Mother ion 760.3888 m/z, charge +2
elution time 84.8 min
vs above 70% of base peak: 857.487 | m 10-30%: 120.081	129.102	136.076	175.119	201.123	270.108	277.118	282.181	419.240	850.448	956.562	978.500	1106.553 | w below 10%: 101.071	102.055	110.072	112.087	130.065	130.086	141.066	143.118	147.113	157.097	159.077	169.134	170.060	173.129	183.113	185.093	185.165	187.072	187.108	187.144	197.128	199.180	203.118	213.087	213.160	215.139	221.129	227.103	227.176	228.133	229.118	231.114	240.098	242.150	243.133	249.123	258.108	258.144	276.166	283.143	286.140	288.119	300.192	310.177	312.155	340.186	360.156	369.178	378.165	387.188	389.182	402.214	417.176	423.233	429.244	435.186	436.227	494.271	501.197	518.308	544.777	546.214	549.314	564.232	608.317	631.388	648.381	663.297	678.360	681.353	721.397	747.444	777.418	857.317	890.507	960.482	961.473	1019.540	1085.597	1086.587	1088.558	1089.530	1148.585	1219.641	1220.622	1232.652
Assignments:
Imm-E 102.055
Imm-R-NH3 112.087
Imm-F 120.081
a(2) 159.077
y(1) 175.119
b(2) 187.072
b(3)-H2O 270.108
b(3) 288.119
int. PEI 340.186
int. ETF-H2O 360.156
int. ETF 378.165
y(3)-NH3 402.214
b(4)-H2O 417.176
y(3) 419.240
y(7)^2 429.244
b(4) 435.186
y(4) 518.308
b(5)-H2O 546.214
b(5) 564.232
y(10)-NH3^2 608.317
y(5) 631.388
b(6) 663.297
y(7) 857.487
y(8) 956.562
y(9) 1085.597
y(10) 1232.652
Peptide call: GETFEVPEIVPFR
ID confidence: 90%
Alternatives: nothing close
Theoretical neutral mass: 1518.7718 Da
Precursor mass error: -5.8 ppm
Share of listed intensity explained: 43%
Bond coverage: 9 of 12
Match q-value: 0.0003
Measured neutral mass: 1518.763 Da
Probable co-eluting peptide: LSVLQQELNAFTR/2 at m/z 759.92, with b(2) 201.123, y(2) 276.166, b(3) 300.192, y(3) 423.233, y(4) 494.271, y(6) 721.397, y(8) 978.500, y(9) 1106.553, y(10) 1219.641

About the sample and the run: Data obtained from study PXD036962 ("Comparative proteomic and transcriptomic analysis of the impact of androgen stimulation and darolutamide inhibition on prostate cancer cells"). This one is from Homo sapiens. The sample: strain: VCaP; material: prostate cancer cell line. Digestion protease: trypsin. Spectra from Q Exactive Plus, fragmentation method HCD.